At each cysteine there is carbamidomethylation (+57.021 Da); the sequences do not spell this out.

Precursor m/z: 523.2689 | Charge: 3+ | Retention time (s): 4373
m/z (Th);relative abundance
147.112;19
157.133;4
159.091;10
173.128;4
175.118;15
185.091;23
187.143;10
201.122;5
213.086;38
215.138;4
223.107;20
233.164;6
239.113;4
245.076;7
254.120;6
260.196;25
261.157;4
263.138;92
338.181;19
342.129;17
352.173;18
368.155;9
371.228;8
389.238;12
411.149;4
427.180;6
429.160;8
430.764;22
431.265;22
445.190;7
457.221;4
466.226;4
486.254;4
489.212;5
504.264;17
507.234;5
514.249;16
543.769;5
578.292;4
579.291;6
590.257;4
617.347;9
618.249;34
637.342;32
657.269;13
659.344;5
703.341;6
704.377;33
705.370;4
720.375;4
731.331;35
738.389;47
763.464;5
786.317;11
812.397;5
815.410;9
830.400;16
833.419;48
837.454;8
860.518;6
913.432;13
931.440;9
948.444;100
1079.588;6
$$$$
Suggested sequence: SYTHEIVTLWYR
Assignment confidence: almost certain
Mods: none
Calculated mass: 1566.7831 Da
Mass error: +1.1 ppm
Matched intensity: 32%
Bond coverage: 8 of 11
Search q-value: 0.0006
Measured neutral mass: 1566.785 Da
Labelled peaks: [(175.12, "y1"), (338.18, "y2"), (637.34, "y4"), (738.39, "y5"), (837.45, "y6"), (1079.59, "y8"), (659.34, "y10++"), (618.25, "b5"), (731.33, "b6"), (830.40, "b7"), (931.44, "b8"), (466.23, "b8++"), (507.23, "y3-NH3"), (254.12, "y3-NH3++"), (720.38, "y5-H2O"), (812.40, "b7-H2O"), (913.43, "b8-H2O"), (457.22, "b8-H2O++"), (223.11, "a2"), (590.26, "a5"), (703.34, "a6"), (368.16, "int THE"), (159.09, "W immonium")]

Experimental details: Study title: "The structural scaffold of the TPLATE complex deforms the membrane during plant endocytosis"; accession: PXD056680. The origin of the sample is Arabidopsis thaliana. Cleaved with trypsin.